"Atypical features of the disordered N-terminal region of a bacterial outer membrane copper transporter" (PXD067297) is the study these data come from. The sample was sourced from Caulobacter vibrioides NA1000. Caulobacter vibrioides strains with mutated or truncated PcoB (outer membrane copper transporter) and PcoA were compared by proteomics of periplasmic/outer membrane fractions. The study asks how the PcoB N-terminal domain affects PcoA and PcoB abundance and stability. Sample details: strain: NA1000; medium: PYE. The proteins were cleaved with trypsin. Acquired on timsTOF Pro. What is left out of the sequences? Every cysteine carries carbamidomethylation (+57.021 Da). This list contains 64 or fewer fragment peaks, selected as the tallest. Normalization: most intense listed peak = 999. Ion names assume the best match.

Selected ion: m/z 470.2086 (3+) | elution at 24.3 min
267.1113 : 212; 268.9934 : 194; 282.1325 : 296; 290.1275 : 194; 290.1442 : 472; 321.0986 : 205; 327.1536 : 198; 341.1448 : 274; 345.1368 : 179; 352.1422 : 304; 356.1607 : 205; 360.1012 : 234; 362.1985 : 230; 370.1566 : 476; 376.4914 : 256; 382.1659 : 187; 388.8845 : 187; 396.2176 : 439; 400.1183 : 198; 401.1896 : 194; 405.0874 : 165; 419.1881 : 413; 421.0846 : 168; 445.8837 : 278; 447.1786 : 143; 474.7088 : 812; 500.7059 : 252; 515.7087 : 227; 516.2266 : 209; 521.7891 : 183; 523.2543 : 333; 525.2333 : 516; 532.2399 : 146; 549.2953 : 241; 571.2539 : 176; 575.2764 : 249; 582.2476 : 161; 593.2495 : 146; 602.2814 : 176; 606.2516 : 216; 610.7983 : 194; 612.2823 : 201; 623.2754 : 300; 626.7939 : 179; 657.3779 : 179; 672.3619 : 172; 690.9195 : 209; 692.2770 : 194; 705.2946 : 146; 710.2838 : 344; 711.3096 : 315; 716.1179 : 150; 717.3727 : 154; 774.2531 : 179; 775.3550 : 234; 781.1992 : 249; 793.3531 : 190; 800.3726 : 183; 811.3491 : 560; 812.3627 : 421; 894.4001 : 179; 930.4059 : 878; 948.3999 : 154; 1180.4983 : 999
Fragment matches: y2 +DR (290.14); y3 +E (419.19); y5 +GF (623.28); y7 +TS (811.35); y8(2+) +H (474.71); y9(2+) +T (525.23); y10 +M (1180.50); y5-NH3 (606.25); y8-H2O (930.41); y9-H2O(2+) (516.23)
Rank 1: DLMTHTSGFEDR [99%]
Modified residues: none
Molecular formula: C58H89N17O22S
Precursor error: -3.5 ppm
Matched intensity: 31%
Bond coverage: 7 of 11
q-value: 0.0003
Precursor neutral mass: 1407.604 Da